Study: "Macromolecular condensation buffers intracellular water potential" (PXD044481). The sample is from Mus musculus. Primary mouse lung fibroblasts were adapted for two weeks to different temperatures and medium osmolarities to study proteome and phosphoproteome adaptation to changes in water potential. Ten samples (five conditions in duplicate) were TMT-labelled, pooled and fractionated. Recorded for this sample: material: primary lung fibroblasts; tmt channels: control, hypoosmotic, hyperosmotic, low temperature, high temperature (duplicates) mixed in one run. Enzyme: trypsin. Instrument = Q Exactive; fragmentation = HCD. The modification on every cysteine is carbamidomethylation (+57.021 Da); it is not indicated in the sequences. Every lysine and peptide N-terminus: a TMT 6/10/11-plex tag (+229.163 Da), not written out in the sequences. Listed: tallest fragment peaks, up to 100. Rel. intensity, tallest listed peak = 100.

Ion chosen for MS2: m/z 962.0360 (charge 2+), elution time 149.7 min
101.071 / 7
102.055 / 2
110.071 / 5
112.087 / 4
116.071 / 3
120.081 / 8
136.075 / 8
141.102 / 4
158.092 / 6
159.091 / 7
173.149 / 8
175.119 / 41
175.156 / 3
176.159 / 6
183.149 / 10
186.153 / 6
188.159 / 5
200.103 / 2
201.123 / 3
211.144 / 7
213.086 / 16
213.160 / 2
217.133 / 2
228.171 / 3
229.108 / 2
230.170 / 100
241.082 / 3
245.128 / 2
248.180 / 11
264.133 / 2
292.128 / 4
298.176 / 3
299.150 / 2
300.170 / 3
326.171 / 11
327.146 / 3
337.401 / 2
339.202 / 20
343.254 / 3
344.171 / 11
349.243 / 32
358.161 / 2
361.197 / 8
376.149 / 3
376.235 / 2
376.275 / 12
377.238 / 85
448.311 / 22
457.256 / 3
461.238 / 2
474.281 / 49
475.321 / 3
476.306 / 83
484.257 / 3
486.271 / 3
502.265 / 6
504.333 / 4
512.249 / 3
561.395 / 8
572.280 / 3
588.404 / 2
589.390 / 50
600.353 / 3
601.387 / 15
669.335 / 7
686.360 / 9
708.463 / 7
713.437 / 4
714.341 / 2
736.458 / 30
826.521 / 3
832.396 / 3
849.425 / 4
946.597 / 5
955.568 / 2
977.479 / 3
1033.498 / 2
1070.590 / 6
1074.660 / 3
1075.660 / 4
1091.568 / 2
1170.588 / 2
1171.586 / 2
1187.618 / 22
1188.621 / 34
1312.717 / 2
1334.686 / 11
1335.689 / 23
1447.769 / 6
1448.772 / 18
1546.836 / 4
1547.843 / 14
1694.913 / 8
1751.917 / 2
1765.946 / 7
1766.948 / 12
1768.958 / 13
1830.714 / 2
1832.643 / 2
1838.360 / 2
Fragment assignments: y1 +R = 175.119, y2 +W = 361.197, y3 +I = 474.281, y5 +PD = 686.360, y6 +Y = 849.425, y7 +Q = 977.479, y9 +PI = 1187.618, y10 +F = 1334.686, y11 +I = 1447.769, y12 +V = 1546.836, b1 +F = 377.238, b2 +V = 476.306, b3 +I = 589.390, b4 +F = 736.458, b6 +PI = 946.597, b7 +Q = 1074.660, y1-NH3 = 158.092, y2-NH3 = 344.171, y3-NH3 = 457.256, y4-NH3 = 572.280, y5-NH3 = 669.335, y6-NH3 = 832.396, y9-NH3 = 1170.588, a1 = 349.243, a2 = 448.311, a3 = 561.395, a4 = 708.463, internal PI-CO = 183.149, internal PI = 211.144, internal PD = 213.086, internal VI = 213.160, internal FP-CO = 217.133, internal FP = 245.128, internal QY-CO = 264.133, internal QY = 292.128, internal IW = 300.170, internal PDI = 326.171, internal PIQ = 339.202, internal YPD = 376.149, internal FPIQ = 486.271, internal PIQY = 502.265, internal PDIW = 512.249, internal PIQYPD = 714.341, imm(Q) = 101.071, imm(R-NH3) = 112.087, imm(F) = 120.081, imm(Y) = 136.075, imm(W) = 159.091, whole tag = 230.170, b7 13C = 1075.660, y9-NH3 13C = 1171.586
Possible sequences:
#1 FVIFPIQYPDIWR - 99%
Chemical formula: C94[13C]4H140N19[15N]O20
Explained intensity: 73%
Bond coverage: 10 of 12
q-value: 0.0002
From protein: Ribonucleoside-diphosphate reductase subunit M2 B (Rrm2b, Q6PEE3)
Neutral mass: 1922.057 Da
Residues the ladder does not order: P5-I6, P9-D10